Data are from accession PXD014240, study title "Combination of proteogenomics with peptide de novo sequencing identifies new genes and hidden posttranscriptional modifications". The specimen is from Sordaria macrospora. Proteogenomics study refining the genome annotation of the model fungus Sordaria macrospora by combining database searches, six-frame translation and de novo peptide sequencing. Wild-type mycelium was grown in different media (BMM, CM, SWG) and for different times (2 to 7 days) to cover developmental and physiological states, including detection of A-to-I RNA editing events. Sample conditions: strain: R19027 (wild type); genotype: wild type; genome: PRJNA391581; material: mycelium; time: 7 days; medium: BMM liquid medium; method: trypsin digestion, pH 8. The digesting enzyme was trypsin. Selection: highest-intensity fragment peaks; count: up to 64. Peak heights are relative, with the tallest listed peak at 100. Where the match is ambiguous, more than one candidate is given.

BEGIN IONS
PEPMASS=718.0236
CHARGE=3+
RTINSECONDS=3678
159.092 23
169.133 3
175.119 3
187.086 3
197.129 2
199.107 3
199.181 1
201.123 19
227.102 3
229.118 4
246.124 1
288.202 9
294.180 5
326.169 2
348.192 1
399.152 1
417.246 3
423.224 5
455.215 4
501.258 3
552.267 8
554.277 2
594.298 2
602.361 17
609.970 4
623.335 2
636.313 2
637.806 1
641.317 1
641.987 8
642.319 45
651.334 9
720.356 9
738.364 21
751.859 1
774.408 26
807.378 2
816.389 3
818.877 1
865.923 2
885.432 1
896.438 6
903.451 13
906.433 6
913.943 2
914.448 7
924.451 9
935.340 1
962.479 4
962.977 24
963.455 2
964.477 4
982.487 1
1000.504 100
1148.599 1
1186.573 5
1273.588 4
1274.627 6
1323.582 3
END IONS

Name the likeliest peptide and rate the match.
DIPPVEEVSWPEGDGKEIR [99%]

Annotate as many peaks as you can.
| m/z | ion |
|---|---|
| 159.09 | immonium W |
| 169.13 | int PV-CO |
| 175.12 | y1 |
| 197.13 | int PV |
| 199.11 | int PE-CO |
| 201.12 | a2 |
| 227.10 | int PE |
| 229.12 | b2 |
| 288.20 | y2 |
| 294.18 | int PPV |
| 326.17 | b3 |
| 399.15 | int PEGD |
| 417.25 | y3 |
| 423.22 | b4 |
| 455.22 | int PVEE |
| 552.27 | int PPVEE |
| 554.28 | int PVEEV |
| 602.36 | y5 |
| 623.34 | a6 |
| 641.32 | int PVEEVS |
| 641.99 | y17³⁺ |
| 651.33 | b6 |
| 774.41 | y7 |
| 807.38 | y14-NH3²⁺ |
| 885.43 | y8-H2O |
| 903.45 | y8 |
| 913.94 | y16²⁺ |
| 962.48 | y17²⁺ |
| 982.49 | y9-H2O |
| 1000.50 | y9 |
| 1186.57 | y10 |